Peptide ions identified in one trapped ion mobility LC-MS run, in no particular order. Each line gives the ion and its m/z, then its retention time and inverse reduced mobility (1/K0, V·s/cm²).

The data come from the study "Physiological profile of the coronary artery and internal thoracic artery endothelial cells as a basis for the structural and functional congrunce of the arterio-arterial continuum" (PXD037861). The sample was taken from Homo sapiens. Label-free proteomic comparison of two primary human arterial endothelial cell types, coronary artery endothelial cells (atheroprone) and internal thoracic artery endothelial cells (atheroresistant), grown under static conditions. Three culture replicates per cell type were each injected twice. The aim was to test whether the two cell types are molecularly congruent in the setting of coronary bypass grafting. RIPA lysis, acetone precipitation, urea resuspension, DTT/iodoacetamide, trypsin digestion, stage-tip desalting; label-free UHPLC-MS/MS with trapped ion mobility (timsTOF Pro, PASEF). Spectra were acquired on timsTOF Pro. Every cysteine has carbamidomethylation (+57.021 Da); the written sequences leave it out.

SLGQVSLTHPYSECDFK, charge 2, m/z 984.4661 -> 1/K0 1.193, RT 22.9 min
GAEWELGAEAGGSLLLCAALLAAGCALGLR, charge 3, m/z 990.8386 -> 1/K0 1.205, RT 47.9 min
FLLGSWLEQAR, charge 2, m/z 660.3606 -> 1/K0 0.984, RT 37.5 min
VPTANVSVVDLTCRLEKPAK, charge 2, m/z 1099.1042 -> 1/K0 1.275, RT 26.7 min
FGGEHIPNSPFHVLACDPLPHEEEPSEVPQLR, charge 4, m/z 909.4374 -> 1/K0 1.083, RT 31.5 min
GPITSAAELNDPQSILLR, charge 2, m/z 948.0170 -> 1/K0 1.178, RT 32.4 min
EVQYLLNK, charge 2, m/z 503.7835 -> 1/K0 0.855, RT 17.2 min
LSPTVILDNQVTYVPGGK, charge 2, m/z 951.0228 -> 1/K0 1.156, RT 30.8 min
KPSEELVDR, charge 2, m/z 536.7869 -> 1/K0 0.880, RT 8.7 min
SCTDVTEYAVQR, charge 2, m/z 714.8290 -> 1/K0 1.032, RT 15.6 min
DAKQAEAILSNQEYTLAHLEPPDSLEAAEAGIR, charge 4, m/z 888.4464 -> 1/K0 1.060, RT 34.4 min
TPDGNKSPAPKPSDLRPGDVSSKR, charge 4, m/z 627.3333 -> 1/K0 0.957, RT 10.8 min
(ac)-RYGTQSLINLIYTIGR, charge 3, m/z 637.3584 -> 1/K0 0.969, RT 32.1 min
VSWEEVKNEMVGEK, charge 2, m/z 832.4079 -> 1/K0 1.123, RT 26.2 min
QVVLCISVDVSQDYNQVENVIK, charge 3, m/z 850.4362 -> 1/K0 1.065, RT 43.3 min
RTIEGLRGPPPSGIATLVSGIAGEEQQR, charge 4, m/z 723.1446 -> 1/K0 1.001, RT 46.9 min
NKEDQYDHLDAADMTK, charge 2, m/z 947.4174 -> 1/K0 1.125, RT 14.3 min
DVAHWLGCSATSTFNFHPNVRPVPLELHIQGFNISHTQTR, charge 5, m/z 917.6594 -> 1/K0 1.173, RT 37.5 min
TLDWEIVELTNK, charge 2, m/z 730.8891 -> 1/K0 1.036, RT 34.2 min
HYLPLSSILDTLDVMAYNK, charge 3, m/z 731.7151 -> 1/K0 1.037, RT 46.6 min
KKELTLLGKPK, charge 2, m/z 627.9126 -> 1/K0 0.998, RT 9.6 min
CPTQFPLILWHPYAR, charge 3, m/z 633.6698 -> 1/K0 0.946, RT 36.6 min
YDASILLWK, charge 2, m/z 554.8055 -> 1/K0 0.882, RT 31.9 min
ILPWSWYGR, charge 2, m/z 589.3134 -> 1/K0 0.917, RT 33.8 min
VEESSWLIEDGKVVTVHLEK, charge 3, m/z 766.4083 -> 1/K0 1.073, RT 29.2 min
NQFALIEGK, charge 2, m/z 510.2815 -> 1/K0 0.858, RT 20.8 min